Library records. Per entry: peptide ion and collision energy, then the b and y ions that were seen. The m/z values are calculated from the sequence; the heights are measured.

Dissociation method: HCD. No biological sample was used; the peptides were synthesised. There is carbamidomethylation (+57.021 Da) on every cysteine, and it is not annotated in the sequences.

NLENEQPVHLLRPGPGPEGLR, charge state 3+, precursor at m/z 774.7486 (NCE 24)
175.12 <25> [y1]
228.13 <387> [b2]
345.22 <62> [y3]
357.18 <175> [b3]
471.22 <50> [b4]
518.29 <100> [y10++]
574.83 <75> [y11++]
600.26 <162> [b5]
631.37 <137> [y12++]
699.90 <162> [y13++]
722.39 <100> [b12++]
725.39 <12> [y7]
728.32 <112> [b6]
749.44 <37> [y14++]
797.96 <999> [y15++]
861.99 <362> [y16++]
879.47 <75> [y9]
926.51 <262> [y17++]
983.53 <587> [y18++]
989.51 <50> [b18++]
1048.06 <712> [y19++]
1061.50 <37> [b9]
1074.56 <12> [b20++]
1287.67 <12> [b11]

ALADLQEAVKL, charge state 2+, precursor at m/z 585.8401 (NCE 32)
132.10 <30> [y1]
185.13 <999> [b2]
256.17 <130> [b3]
260.20 <569> [y2]
359.27 <110> [y3]
371.19 <220> [b4]
400.75 <30> [y7++]
430.30 <150> [y4]
484.28 <50> [b5]
550.32 <10> [y10++]
559.34 <180> [y5]
612.34 <30> [b6]
687.40 <200> [y6]
741.38 <50> [b7]
800.49 <250> [y7]
812.41 <40> [b8]
911.48 <20> [b9]
915.51 <380> [y8]
986.55 <959> [y9]
1099.64 <20> [y10]

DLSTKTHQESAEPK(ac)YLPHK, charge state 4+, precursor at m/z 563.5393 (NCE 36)
147.11 <140> [y1]
229.12 <250> [b2]
284.17 <270> [y2]
316.15 <30> [b3]
381.22 <999> [y3]
456.23 <50> [b8++]
462.77 <400> [y7++]
494.31 <150> [y4]
520.75 <70> [b9++]
527.29 <30> [y8++]
564.27 <100> [b10++]
599.79 <60> [b11++]
624.31 <30> [b16+++]
646.34 <40> [b6]
657.37 <380> [y5]
664.31 <160> [b12++]
712.84 <70> [b13++]
797.89 <30> [b14++]
827.48 <120> [y6]
924.53 <290> [y7]
1040.50 <30> [b9]
1127.53 <10> [b10]
1198.57 <30> [b11]
1211.64 <20> [y10]
1327.61 <120> [b12]
1340.68 <10> [y11]

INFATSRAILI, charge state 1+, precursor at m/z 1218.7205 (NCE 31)
228.13 <70> [b2]
375.20 <160> [b3]
446.24 <90> [b4]
672.44 <60> [y6]
790.42 <280> [b7]
861.46 <90> [b8]
974.54 <140> [b9]
1087.63 <310> [b10]
1105.64 <999> [y10]

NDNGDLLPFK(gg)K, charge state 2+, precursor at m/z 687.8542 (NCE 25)
147.11 <30> [y1]
230.08 <80> [b2]
389.25 <50> [y2]
516.17 <50> [b5]
573.32 <70> [y9++]
629.25 <70> [b6]
630.83 <70> [y10++]
633.37 <999> [y4]
742.34 <150> [b7]
746.46 <210> [y5]
859.54 <90> [y6]
974.57 <50> [y7]
1031.59 <80> [y8]
1145.63 <80> [y9]

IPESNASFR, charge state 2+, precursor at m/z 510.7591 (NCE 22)
211.14 <40> [b2]
340.19 <20> [b3]
409.22 <10> [y3]
454.22 <999> [y8++]
480.26 <10> [y4]
594.30 <10> [y5]
681.33 <70> [y6]
810.37 <120> [y7]
907.43 <110> [y8]